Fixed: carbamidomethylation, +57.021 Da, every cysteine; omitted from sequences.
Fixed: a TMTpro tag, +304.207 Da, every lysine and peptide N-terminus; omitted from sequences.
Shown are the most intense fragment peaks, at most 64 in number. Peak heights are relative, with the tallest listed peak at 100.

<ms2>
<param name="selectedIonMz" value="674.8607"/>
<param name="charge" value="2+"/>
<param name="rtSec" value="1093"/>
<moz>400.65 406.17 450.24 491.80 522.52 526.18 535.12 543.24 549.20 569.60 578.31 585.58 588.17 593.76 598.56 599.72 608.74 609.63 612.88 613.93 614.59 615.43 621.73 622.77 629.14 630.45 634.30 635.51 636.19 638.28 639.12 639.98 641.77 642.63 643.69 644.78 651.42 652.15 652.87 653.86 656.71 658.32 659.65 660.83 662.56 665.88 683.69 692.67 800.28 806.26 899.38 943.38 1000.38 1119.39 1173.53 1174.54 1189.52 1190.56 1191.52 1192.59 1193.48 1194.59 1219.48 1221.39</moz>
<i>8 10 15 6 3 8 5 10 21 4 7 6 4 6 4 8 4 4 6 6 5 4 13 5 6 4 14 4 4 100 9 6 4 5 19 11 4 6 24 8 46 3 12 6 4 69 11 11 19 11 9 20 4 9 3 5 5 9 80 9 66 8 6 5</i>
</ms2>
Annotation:
665.88: p-H2O^2
549.20: y5
943.38: y8
800.28: b4
450.24: y4
806.26: y7
406.17: b1
543.24: b2
899.38: b5
400.65: b4^2
1174.54: b8
1000.38: b6
Proposed sequence: THQEVTSSR
Certainty: high, 95%
Mods: only the fixed ones; Matched intensity: 24%; Taxon: Homo sapiens; Measured neutral mass: 1347.707 Da; Stretches of unproven order: Q3-E4

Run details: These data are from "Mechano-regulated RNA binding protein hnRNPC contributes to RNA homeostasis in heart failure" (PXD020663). Sample origin: Homo sapiens. Protein digestion was performed with trypsin. Instrument: Orbitrap Fusion Lumos, CID. Fragments were measured at unit resolution, so match them within 0.5 m/z.